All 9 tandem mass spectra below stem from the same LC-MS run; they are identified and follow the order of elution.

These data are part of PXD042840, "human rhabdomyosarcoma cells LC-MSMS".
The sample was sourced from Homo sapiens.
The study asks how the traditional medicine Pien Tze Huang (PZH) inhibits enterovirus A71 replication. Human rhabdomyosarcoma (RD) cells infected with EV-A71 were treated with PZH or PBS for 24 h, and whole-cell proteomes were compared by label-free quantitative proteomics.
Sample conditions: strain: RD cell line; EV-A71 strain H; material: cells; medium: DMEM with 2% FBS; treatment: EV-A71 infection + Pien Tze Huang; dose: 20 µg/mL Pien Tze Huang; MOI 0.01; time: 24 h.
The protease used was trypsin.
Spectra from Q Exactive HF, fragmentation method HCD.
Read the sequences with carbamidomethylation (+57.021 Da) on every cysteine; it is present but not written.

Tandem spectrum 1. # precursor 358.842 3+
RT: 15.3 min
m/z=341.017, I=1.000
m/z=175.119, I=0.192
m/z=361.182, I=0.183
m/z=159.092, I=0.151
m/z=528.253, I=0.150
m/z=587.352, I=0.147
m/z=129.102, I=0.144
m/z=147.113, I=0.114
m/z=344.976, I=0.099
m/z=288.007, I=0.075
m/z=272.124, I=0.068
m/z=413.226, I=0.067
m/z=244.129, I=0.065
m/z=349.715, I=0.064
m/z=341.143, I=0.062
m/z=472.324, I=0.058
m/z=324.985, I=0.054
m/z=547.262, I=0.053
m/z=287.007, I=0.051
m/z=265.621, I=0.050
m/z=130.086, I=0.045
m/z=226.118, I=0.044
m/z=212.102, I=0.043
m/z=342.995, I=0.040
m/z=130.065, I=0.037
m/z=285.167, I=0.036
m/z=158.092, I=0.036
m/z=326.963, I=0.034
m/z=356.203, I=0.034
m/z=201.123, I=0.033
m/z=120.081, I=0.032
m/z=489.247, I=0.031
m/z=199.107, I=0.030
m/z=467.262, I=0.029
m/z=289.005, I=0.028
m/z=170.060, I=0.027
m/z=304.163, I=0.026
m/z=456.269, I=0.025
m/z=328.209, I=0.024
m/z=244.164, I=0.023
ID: RGAAGDWGER
Confidence: 99%
Other contenders: none in contention
Peak labels:
m/z=341.017, I=1.000 n/a
m/z=175.119, I=0.192 y1
m/z=361.182, I=0.183 y3
m/z=159.092, I=0.151 Imm-W
m/z=528.253, I=0.150 b6
m/z=587.352, I=0.147 n/a
m/z=129.102, I=0.144 n/a
m/z=147.113, I=0.114 n/a
m/z=344.976, I=0.099 n/a
m/z=288.007, I=0.075 n/a
m/z=272.124, I=0.068 n/a
m/z=413.226, I=0.067 b5
m/z=244.129, I=0.065 n/a
m/z=349.715, I=0.064 n/a
m/z=341.143, I=0.062 n/a
m/z=472.324, I=0.058 n/a
m/z=324.985, I=0.054 n/a
m/z=547.262, I=0.053 y4
m/z=287.007, I=0.051 n/a
m/z=265.621, I=0.050 y4-NH3^2
m/z=130.086, I=0.045 n/a
m/z=226.118, I=0.044 n/a
m/z=212.102, I=0.043 n/a
m/z=342.995, I=0.040 n/a
m/z=130.065, I=0.037 n/a
m/z=285.167, I=0.036 b3
m/z=158.092, I=0.036 y1-NH3
m/z=326.963, I=0.034 n/a
m/z=356.203, I=0.034 b4
m/z=201.123, I=0.033 n/a
m/z=120.081, I=0.032 n/a
m/z=489.247, I=0.031 n/a
m/z=199.107, I=0.030 n/a
m/z=467.262, I=0.029 n/a
m/z=289.005, I=0.028 n/a
m/z=170.060, I=0.027 n/a
m/z=304.163, I=0.026 y2
m/z=456.269, I=0.025 n/a
m/z=328.209, I=0.024 a4
m/z=244.164, I=0.023 n/a

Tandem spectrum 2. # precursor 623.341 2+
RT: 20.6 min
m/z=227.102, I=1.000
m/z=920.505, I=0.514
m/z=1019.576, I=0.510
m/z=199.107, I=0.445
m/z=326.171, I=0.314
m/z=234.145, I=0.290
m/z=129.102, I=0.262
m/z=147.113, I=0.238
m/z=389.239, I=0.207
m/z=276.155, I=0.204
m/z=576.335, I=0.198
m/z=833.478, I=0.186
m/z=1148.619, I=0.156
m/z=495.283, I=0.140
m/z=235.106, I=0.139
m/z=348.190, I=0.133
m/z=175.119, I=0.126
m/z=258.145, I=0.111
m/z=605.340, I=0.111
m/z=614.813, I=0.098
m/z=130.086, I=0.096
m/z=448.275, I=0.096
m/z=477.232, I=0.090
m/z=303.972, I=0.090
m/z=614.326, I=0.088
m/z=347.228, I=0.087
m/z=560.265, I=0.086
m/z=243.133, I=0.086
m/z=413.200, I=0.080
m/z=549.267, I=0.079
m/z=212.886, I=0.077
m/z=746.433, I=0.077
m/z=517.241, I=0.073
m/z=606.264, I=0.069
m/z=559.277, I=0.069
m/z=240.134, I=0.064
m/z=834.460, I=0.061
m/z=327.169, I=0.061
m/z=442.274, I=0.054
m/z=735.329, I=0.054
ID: PEVSSK[Acetyl]GATISK
Confidence: 99%
Other contenders: none in contention
Peak labels:
m/z=227.102, I=1.000 b2
m/z=920.505, I=0.514 y9
m/z=1019.576, I=0.510 y10
m/z=199.107, I=0.445 a2
m/z=326.171, I=0.314 b3
m/z=234.145, I=0.290 y2
m/z=129.102, I=0.262 y1-H2O
m/z=147.113, I=0.238 y1
m/z=389.239, I=0.207 n/a
m/z=276.155, I=0.204 n/a
m/z=576.335, I=0.198 y6
m/z=833.478, I=0.186 y8
m/z=1148.619, I=0.156 y11
m/z=495.283, I=0.140 n/a
m/z=235.106, I=0.139 n/a
m/z=348.190, I=0.133 n/a
m/z=175.119, I=0.126 n/a
m/z=258.145, I=0.111 int. SK[Acetyl]
m/z=605.340, I=0.111 n/a
m/z=614.813, I=0.098 n/a
m/z=130.086, I=0.096 y1-NH3
m/z=448.275, I=0.096 y4
m/z=477.232, I=0.090 n/a
m/z=303.972, I=0.090 n/a
m/z=614.326, I=0.088 precursor-H2O^2
m/z=347.228, I=0.087 y3
m/z=560.265, I=0.086 n/a
m/z=243.133, I=0.086 n/a
m/z=413.200, I=0.080 b4
m/z=549.267, I=0.079 n/a
m/z=212.886, I=0.077 n/a
m/z=746.433, I=0.077 y7
m/z=517.241, I=0.073 n/a
m/z=606.264, I=0.069 n/a
m/z=559.277, I=0.069 n/a
m/z=240.134, I=0.064 int. SK[Acetyl]-H2O
m/z=834.460, I=0.061 n/a
m/z=327.169, I=0.061 n/a
m/z=442.274, I=0.054 n/a
m/z=735.329, I=0.054 n/a

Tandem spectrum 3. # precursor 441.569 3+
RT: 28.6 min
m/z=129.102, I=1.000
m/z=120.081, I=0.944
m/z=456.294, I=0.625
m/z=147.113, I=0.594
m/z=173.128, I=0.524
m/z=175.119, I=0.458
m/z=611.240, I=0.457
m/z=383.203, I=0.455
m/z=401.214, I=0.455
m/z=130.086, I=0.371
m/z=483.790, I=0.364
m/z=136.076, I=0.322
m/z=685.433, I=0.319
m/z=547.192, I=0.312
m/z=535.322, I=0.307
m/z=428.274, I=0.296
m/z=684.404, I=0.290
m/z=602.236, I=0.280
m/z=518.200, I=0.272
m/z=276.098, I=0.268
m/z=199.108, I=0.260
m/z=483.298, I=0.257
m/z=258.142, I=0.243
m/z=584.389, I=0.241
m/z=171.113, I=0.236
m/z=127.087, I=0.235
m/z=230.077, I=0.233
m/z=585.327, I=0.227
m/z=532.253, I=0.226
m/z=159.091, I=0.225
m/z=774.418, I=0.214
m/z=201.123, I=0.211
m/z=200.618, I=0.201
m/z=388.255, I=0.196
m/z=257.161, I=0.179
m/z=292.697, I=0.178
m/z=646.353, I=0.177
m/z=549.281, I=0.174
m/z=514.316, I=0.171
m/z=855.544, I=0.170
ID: KGNTMQQFLQK
Confidence: 99%
Other contenders: none in contention
Peak labels:
m/z=129.102, I=1.000 y1-H2O
m/z=120.081, I=0.944 Imm-F
m/z=456.294, I=0.625 n/a
m/z=147.113, I=0.594 y1
m/z=173.128, I=0.524 n/a
m/z=175.119, I=0.458 n/a
m/z=611.240, I=0.457 n/a
m/z=383.203, I=0.455 b4-H2O
m/z=401.214, I=0.455 b4
m/z=130.086, I=0.371 y1-NH3
m/z=483.790, I=0.364 n/a
m/z=136.076, I=0.322 n/a
m/z=685.433, I=0.319 n/a
m/z=547.192, I=0.312 n/a
m/z=535.322, I=0.307 y4
m/z=428.274, I=0.296 n/a
m/z=684.404, I=0.290 n/a
m/z=602.236, I=0.280 n/a
m/z=518.200, I=0.272 n/a
m/z=276.098, I=0.268 n/a
m/z=199.108, I=0.260 n/a
m/z=483.298, I=0.257 n/a
m/z=258.142, I=0.243 y2-NH3
m/z=584.389, I=0.241 n/a
m/z=171.113, I=0.236 n/a
m/z=127.087, I=0.235 n/a
m/z=230.077, I=0.233 n/a
m/z=585.327, I=0.227 n/a
m/z=532.253, I=0.226 b5
m/z=159.091, I=0.225 n/a
m/z=774.418, I=0.214 y6-NH3
m/z=201.123, I=0.211 n/a
m/z=200.618, I=0.201 n/a
m/z=388.255, I=0.196 y3
m/z=257.161, I=0.179 y2-H2O
m/z=292.697, I=0.178 n/a
m/z=646.353, I=0.177 y5-NH3
m/z=549.281, I=0.174 n/a
m/z=514.316, I=0.171 n/a
m/z=855.544, I=0.170 n/a

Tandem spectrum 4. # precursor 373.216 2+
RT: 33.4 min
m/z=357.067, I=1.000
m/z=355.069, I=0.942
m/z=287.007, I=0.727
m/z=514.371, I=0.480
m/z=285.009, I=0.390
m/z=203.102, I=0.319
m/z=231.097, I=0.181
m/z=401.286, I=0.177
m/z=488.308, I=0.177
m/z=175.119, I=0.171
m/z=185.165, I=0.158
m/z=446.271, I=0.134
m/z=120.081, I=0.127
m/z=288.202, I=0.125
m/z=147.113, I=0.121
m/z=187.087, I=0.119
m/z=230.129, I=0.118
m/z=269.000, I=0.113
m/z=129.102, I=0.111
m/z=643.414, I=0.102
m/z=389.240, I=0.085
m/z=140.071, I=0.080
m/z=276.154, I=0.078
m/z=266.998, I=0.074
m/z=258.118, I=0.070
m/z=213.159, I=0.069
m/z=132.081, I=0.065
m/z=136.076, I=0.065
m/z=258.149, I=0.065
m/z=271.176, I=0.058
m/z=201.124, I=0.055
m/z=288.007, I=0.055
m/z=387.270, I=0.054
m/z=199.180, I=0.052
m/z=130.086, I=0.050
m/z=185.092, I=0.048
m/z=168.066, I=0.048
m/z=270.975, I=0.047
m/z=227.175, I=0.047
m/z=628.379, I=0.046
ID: ETGGILR
Confidence: 90%
Other contenders: none in contention
Peak labels:
m/z=357.067, I=1.000 n/a
m/z=355.069, I=0.942 n/a
m/z=287.007, I=0.727 n/a
m/z=514.371, I=0.480 n/a
m/z=285.009, I=0.390 n/a
m/z=203.102, I=0.319 a2
m/z=231.097, I=0.181 b2
m/z=401.286, I=0.177 y3
m/z=488.308, I=0.177 n/a
m/z=175.119, I=0.171 y1
m/z=185.165, I=0.158 n/a
m/z=446.271, I=0.134 n/a
m/z=120.081, I=0.127 n/a
m/z=288.202, I=0.125 y2
m/z=147.113, I=0.121 n/a
m/z=187.087, I=0.119 n/a
m/z=230.129, I=0.118 n/a
m/z=269.000, I=0.113 n/a
m/z=129.102, I=0.111 n/a
m/z=643.414, I=0.102 n/a
m/z=389.240, I=0.085 n/a
m/z=140.071, I=0.080 n/a
m/z=276.154, I=0.078 n/a
m/z=266.998, I=0.074 n/a
m/z=258.118, I=0.070 n/a
m/z=213.159, I=0.069 n/a
m/z=132.081, I=0.065 n/a
m/z=136.076, I=0.065 n/a
m/z=258.149, I=0.065 n/a
m/z=271.176, I=0.058 y2-NH3
m/z=201.124, I=0.055 n/a
m/z=288.007, I=0.055 n/a
m/z=387.270, I=0.054 n/a
m/z=199.180, I=0.052 n/a
m/z=130.086, I=0.050 n/a
m/z=185.092, I=0.048 n/a
m/z=168.066, I=0.048 n/a
m/z=270.975, I=0.047 n/a
m/z=227.175, I=0.047 n/a
m/z=628.379, I=0.046 n/a

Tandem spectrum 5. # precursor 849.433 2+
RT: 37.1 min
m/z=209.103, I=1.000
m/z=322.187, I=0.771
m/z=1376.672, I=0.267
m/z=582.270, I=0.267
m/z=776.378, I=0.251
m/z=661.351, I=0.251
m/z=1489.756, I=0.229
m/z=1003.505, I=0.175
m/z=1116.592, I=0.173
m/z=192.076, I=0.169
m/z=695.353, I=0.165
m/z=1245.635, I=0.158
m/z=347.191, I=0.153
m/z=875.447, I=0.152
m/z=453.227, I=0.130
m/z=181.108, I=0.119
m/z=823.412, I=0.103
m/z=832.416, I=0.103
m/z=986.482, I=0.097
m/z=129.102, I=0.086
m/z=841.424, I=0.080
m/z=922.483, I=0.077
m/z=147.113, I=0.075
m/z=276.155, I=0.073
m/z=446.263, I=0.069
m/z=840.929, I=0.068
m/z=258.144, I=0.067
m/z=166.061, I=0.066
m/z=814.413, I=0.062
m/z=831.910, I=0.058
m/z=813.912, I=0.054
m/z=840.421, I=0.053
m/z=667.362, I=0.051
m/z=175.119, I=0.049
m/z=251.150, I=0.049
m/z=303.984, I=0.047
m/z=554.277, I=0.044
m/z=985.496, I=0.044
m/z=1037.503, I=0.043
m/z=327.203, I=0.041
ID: NSHRSLSGCPIAAAEK
Confidence: 90%
Other contenders: none in contention
Peak labels:
m/z=209.103, I=1.000 n/a
m/z=322.187, I=0.771 n/a
m/z=1376.672, I=0.267 n/a
m/z=582.270, I=0.267 b5
m/z=776.378, I=0.251 b15^2
m/z=661.351, I=0.251 n/a
m/z=1489.756, I=0.229 n/a
m/z=1003.505, I=0.175 y10
m/z=1116.592, I=0.173 y11
m/z=192.076, I=0.169 n/a
m/z=695.353, I=0.165 b6
m/z=1245.635, I=0.158 n/a
m/z=347.191, I=0.153 y3
m/z=875.447, I=0.152 n/a
m/z=453.227, I=0.130 n/a
m/z=181.108, I=0.119 n/a
m/z=823.412, I=0.103 n/a
m/z=832.416, I=0.103 n/a
m/z=986.482, I=0.097 n/a
m/z=129.102, I=0.086 y1-H2O
m/z=841.424, I=0.080 y8-H2O
m/z=922.483, I=0.077 n/a
m/z=147.113, I=0.075 y1
m/z=276.155, I=0.073 y2
m/z=446.263, I=0.069 n/a
m/z=840.929, I=0.068 precursor-H2O^2 iso1
m/z=258.144, I=0.067 y2-H2O
m/z=166.061, I=0.066 n/a
m/z=814.413, I=0.062 n/a
m/z=831.910, I=0.058 n/a
m/z=813.912, I=0.054 n/a
m/z=840.421, I=0.053 precursor-H2O^2
m/z=667.362, I=0.051 a6
m/z=175.119, I=0.049 n/a
m/z=251.150, I=0.049 n/a
m/z=303.984, I=0.047 n/a
m/z=554.277, I=0.044 a5
m/z=985.496, I=0.044 y10-H2O
m/z=1037.503, I=0.043 n/a
m/z=327.203, I=0.041 int. IAAA

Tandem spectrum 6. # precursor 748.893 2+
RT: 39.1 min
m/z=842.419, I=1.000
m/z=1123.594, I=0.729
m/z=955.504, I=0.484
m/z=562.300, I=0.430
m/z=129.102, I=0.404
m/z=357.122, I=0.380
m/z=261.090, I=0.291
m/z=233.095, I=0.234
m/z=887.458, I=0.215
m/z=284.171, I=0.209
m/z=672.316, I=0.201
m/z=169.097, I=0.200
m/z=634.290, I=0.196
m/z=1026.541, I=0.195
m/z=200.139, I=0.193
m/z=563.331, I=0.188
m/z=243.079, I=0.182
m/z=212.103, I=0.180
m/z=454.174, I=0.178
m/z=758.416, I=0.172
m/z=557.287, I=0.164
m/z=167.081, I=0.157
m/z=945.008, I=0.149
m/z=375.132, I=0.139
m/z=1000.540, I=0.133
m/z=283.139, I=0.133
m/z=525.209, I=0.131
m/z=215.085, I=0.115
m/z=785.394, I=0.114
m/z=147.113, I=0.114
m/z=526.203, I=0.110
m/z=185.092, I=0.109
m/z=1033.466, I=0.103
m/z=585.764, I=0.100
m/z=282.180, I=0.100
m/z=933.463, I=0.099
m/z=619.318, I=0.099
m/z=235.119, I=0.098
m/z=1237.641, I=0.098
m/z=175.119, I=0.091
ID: [Gln->pyro-Glu]-QKEQLEAEAQALR
Confidence: 90%
Other contenders: none in contention
Peak labels:
m/z=842.419, I=1.000 n/a
m/z=1123.594, I=0.729 n/a
m/z=955.504, I=0.484 n/a
m/z=562.300, I=0.430 n/a
m/z=129.102, I=0.404 n/a
m/z=357.122, I=0.380 n/a
m/z=261.090, I=0.291 n/a
m/z=233.095, I=0.234 n/a
m/z=887.458, I=0.215 y8
m/z=284.171, I=0.209 n/a
m/z=672.316, I=0.201 n/a
m/z=169.097, I=0.200 n/a
m/z=634.290, I=0.196 n/a
m/z=1026.541, I=0.195 n/a
m/z=200.139, I=0.193 n/a
m/z=563.331, I=0.188 n/a
m/z=243.079, I=0.182 n/a
m/z=212.103, I=0.180 n/a
m/z=454.174, I=0.178 n/a
m/z=758.416, I=0.172 y7
m/z=557.287, I=0.164 n/a
m/z=167.081, I=0.157 n/a
m/z=945.008, I=0.149 n/a
m/z=375.132, I=0.139 n/a
m/z=1000.540, I=0.133 y9
m/z=283.139, I=0.133 n/a
m/z=525.209, I=0.131 n/a
m/z=215.085, I=0.115 n/a
m/z=785.394, I=0.114 n/a
m/z=147.113, I=0.114 n/a
m/z=526.203, I=0.110 n/a
m/z=185.092, I=0.109 n/a
m/z=1033.466, I=0.103 n/a
m/z=585.764, I=0.100 n/a
m/z=282.180, I=0.100 n/a
m/z=933.463, I=0.099 n/a
m/z=619.318, I=0.099 n/a
m/z=235.119, I=0.098 n/a
m/z=1237.641, I=0.098 n/a
m/z=175.119, I=0.091 y1

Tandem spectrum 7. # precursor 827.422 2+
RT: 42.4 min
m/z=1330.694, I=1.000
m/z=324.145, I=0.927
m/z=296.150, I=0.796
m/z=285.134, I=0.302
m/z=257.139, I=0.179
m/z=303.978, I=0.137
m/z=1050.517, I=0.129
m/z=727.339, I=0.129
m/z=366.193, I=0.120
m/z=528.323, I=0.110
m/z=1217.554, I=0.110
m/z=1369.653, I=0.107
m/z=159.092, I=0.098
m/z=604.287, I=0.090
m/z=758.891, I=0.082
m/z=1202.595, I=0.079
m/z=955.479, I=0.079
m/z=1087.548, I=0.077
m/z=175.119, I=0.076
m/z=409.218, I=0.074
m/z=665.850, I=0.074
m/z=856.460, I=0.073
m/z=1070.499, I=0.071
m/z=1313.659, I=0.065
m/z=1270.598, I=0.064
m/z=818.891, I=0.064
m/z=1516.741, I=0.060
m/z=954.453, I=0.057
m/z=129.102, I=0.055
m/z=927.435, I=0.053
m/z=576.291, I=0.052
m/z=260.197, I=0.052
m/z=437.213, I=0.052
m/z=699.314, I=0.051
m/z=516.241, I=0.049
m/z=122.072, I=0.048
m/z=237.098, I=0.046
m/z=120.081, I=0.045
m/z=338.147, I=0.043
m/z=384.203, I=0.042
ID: HWPFMVVNDAGRPK
Confidence: 90%
Other contenders: none in contention
Peak labels:
m/z=1330.694, I=1.000 y12
m/z=324.145, I=0.927 b2
m/z=296.150, I=0.796 a2
m/z=285.134, I=0.302 n/a
m/z=257.139, I=0.179 n/a
m/z=303.978, I=0.137 n/a
m/z=1050.517, I=0.129 n/a
m/z=727.339, I=0.129 n/a
m/z=366.193, I=0.120 n/a
m/z=528.323, I=0.110 y5
m/z=1217.554, I=0.110 n/a
m/z=1369.653, I=0.107 n/a
m/z=159.092, I=0.098 Imm-W
m/z=604.287, I=0.090 n/a
m/z=758.891, I=0.082 y13^2
m/z=1202.595, I=0.079 n/a
m/z=955.479, I=0.079 n/a
m/z=1087.548, I=0.077 n/a
m/z=175.119, I=0.076 n/a
m/z=409.218, I=0.074 n/a
m/z=665.850, I=0.074 y12^2
m/z=856.460, I=0.073 y8
m/z=1070.499, I=0.071 n/a
m/z=1313.659, I=0.065 y12-NH3
m/z=1270.598, I=0.064 n/a
m/z=818.891, I=0.064 n/a
m/z=1516.741, I=0.060 n/a
m/z=954.453, I=0.057 n/a
m/z=129.102, I=0.055 y1-H2O
m/z=927.435, I=0.053 n/a
m/z=576.291, I=0.052 n/a
m/z=260.197, I=0.052 n/a
m/z=437.213, I=0.052 n/a
m/z=699.314, I=0.051 b5
m/z=516.241, I=0.049 n/a
m/z=122.072, I=0.048 n/a
m/z=237.098, I=0.046 n/a
m/z=120.081, I=0.045 Imm-F
m/z=338.147, I=0.043 n/a
m/z=384.203, I=0.042 n/a

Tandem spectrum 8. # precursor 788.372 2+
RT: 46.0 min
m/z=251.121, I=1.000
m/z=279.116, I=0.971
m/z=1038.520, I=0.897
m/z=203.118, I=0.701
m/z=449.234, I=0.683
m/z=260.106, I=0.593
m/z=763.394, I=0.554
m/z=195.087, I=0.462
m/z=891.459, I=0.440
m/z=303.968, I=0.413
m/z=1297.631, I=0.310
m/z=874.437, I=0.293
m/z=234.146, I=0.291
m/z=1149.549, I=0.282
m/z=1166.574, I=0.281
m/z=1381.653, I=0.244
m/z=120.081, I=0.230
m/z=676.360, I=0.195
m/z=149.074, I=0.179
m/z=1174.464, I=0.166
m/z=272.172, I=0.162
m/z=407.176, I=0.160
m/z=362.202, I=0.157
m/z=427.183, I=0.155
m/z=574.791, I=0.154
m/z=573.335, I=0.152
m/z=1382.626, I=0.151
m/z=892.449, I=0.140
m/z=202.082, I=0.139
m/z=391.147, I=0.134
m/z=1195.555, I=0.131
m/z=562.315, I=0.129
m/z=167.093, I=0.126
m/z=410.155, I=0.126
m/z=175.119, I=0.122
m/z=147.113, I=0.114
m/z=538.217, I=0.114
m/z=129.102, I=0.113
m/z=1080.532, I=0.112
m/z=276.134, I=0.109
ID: GHWDDVFLDSTQR
Confidence: 90%
Other contenders: none in contention
Peak labels:
m/z=251.121, I=1.000 n/a
m/z=279.116, I=0.971 n/a
m/z=1038.520, I=0.897 n/a
m/z=203.118, I=0.701 n/a
m/z=449.234, I=0.683 n/a
m/z=260.106, I=0.593 n/a
m/z=763.394, I=0.554 n/a
m/z=195.087, I=0.462 b2
m/z=891.459, I=0.440 n/a
m/z=303.968, I=0.413 n/a
m/z=1297.631, I=0.310 n/a
m/z=874.437, I=0.293 n/a
m/z=234.146, I=0.291 n/a
m/z=1149.549, I=0.282 n/a
m/z=1166.574, I=0.281 n/a
m/z=1381.653, I=0.244 y11
m/z=120.081, I=0.230 Imm-F
m/z=676.360, I=0.195 n/a
m/z=149.074, I=0.179 n/a
m/z=1174.464, I=0.166 n/a
m/z=272.172, I=0.162 n/a
m/z=407.176, I=0.160 n/a
m/z=362.202, I=0.157 n/a
m/z=427.183, I=0.155 n/a
m/z=574.791, I=0.154 n/a
m/z=573.335, I=0.152 n/a
m/z=1382.626, I=0.151 n/a
m/z=892.449, I=0.140 n/a
m/z=202.082, I=0.139 n/a
m/z=391.147, I=0.134 n/a
m/z=1195.555, I=0.131 y10
m/z=562.315, I=0.129 n/a
m/z=167.093, I=0.126 a2
m/z=410.155, I=0.126 n/a
m/z=175.119, I=0.122 y1
m/z=147.113, I=0.114 n/a
m/z=538.217, I=0.114 n/a
m/z=129.102, I=0.113 n/a
m/z=1080.532, I=0.112 y9
m/z=276.134, I=0.109 n/a

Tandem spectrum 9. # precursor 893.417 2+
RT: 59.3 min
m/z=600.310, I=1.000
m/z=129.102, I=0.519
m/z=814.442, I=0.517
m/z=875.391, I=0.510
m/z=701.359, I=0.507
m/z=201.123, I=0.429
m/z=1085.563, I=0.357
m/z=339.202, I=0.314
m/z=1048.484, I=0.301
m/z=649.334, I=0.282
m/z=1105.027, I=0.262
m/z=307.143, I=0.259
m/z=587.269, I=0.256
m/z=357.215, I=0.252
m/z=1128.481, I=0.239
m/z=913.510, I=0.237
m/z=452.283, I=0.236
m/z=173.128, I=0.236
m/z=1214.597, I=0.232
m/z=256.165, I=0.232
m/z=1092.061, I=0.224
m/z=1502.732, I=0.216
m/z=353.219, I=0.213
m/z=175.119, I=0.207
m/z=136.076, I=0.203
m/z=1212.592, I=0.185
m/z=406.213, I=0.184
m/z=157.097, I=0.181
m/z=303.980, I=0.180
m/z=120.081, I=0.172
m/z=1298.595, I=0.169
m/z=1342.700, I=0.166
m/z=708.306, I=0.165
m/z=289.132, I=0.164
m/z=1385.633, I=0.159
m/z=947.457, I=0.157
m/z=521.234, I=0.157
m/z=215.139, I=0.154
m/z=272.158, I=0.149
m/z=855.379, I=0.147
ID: SLAESGLSWFSESEEK
Confidence: 99%
Other contenders: none in contention
Peak labels:
m/z=600.310, I=1.000 n/a
m/z=129.102, I=0.519 y1-H2O
m/z=814.442, I=0.517 n/a
m/z=875.391, I=0.510 n/a
m/z=701.359, I=0.507 n/a
m/z=201.123, I=0.429 b2
m/z=1085.563, I=0.357 n/a
m/z=339.202, I=0.314 n/a
m/z=1048.484, I=0.301 n/a
m/z=649.334, I=0.282 n/a
m/z=1105.027, I=0.262 n/a
m/z=307.143, I=0.259 n/a
m/z=587.269, I=0.256 n/a
m/z=357.215, I=0.252 n/a
m/z=1128.481, I=0.239 y9
m/z=913.510, I=0.237 n/a
m/z=452.283, I=0.236 n/a
m/z=173.128, I=0.236 a2
m/z=1214.597, I=0.232 n/a
m/z=256.165, I=0.232 n/a
m/z=1092.061, I=0.224 n/a
m/z=1502.732, I=0.216 n/a
m/z=353.219, I=0.213 n/a
m/z=175.119, I=0.207 n/a
m/z=136.076, I=0.203 n/a
m/z=1212.592, I=0.185 n/a
m/z=406.213, I=0.184 n/a
m/z=157.097, I=0.181 n/a
m/z=303.980, I=0.180 n/a
m/z=120.081, I=0.172 Imm-F
m/z=1298.595, I=0.169 y11
m/z=1342.700, I=0.166 n/a
m/z=708.306, I=0.165 y6
m/z=289.132, I=0.164 n/a
m/z=1385.633, I=0.159 y12
m/z=947.457, I=0.157 n/a
m/z=521.234, I=0.157 y8^2
m/z=215.139, I=0.154 n/a
m/z=272.158, I=0.149 b3
m/z=855.379, I=0.147 y7